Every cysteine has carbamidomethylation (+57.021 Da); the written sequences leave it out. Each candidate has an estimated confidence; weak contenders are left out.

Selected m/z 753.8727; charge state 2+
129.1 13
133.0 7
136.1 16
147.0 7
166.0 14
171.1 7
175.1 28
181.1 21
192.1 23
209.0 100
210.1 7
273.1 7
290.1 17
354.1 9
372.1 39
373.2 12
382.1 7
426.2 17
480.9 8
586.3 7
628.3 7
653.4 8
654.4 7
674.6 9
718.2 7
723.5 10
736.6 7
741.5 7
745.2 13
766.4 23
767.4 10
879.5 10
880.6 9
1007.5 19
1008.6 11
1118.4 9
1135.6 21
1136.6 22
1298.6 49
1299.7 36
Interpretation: AHYQQLLAYEDR
Confidence in the match: 99%
Modifications: none
Precursor mass error: +3.0 ppm
Intensity explained: 74%
Bonds covered: 9 of 11
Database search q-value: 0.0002
Neutral mass: 1505.731 Da
Identified fragments:
129.1 13 n/a
133.0 7 n/a
136.1 16 imm(Y)
147.0 7 n/a
166.0 14 n/a
171.1 7 n/a
175.1 28 y1+
181.1 21 a2+
192.1 23 b2-NH3+
209.0 100 b2+
210.1 7 n/a
273.1 7 y2-NH3+
290.1 17 y2+
354.1 9 b3-H2O+
372.1 39 b3+
373.2 12 b3+ 13C
382.1 7 n/a
426.2 17 n/a
480.9 8 n/a
586.3 7 n/a
628.3 7 b5+
653.4 8 y5+
654.4 7 n/a
674.6 9 n/a
718.2 7 y11++
723.5 10 n/a
736.6 7 n/a
741.5 7 b6+
745.2 13 parent-H2O++
766.4 23 y6+
767.4 10 y6+ 13C
879.5 10 y7+
880.6 9 n/a
1007.5 19 y8+
1008.6 11 y8+ 13C
1118.4 9 n/a
1135.6 21 y9+
1136.6 22 n/a
1298.6 49 y10+
1299.7 36 y10+ 13C

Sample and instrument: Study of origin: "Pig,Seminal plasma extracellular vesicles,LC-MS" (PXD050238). Organism(s): Sus scrofa domesticus. Extracellular vesicles isolated from seminal plasma by differential ultracentrifugation and 0.22 µm filtration; lysed in 8 M urea, reduced, alkylated, trypsin-digested by FASP; C18 nano-LC with 12-step separation on Orbitrap Fusion, data-dependent MS/MS. Sample conditions: strain: Yorkshire; material: seminal plasma extracellular vesicles; extract: ultracentrifugation-isolated vesicles, urea lysis, FASP trypsin digest. Enzymatic digestion was performed using trypsin. MS instrument: Orbitrap Fusion | fragmentation: HCD. Fragment m/z values are accurate only to about 0.5.